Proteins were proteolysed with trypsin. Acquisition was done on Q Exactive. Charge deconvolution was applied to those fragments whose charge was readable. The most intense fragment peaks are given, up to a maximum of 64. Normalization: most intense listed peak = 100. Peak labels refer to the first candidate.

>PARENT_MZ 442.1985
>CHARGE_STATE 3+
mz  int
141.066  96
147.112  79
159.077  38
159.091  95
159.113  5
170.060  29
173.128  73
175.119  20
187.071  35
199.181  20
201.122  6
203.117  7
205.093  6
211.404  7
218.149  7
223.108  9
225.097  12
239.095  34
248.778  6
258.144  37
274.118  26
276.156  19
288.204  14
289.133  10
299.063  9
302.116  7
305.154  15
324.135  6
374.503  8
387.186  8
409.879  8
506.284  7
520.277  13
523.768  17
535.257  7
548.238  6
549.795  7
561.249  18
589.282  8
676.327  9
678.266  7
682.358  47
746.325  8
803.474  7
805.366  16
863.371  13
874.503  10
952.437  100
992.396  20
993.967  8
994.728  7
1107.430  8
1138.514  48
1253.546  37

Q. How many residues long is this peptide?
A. It contains 10 residues.

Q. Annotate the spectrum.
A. 147.112 -> y1, 159.077 -> a2, 159.091 -> imm W, 187.071 -> b2, 258.144 -> y2-H2O, 274.118 -> internal-DW-CO, 276.156 -> y2, 302.116 -> internal-DW, 387.186 -> y3-H2O, 561.249 -> y8-NH3^2, 676.327 -> y5, 805.366 -> b6, 952.437 -> y7, 1138.514 -> y8, 1253.546 -> y9

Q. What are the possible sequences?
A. ADWFERDEEK (prob. 0.99)

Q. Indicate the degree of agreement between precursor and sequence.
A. Calculation gives m/z 442.1983, hence an error of +0.4 ppm.

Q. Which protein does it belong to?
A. Ribonuclease 3 (drsh-1, O01326), residues 493 to 502.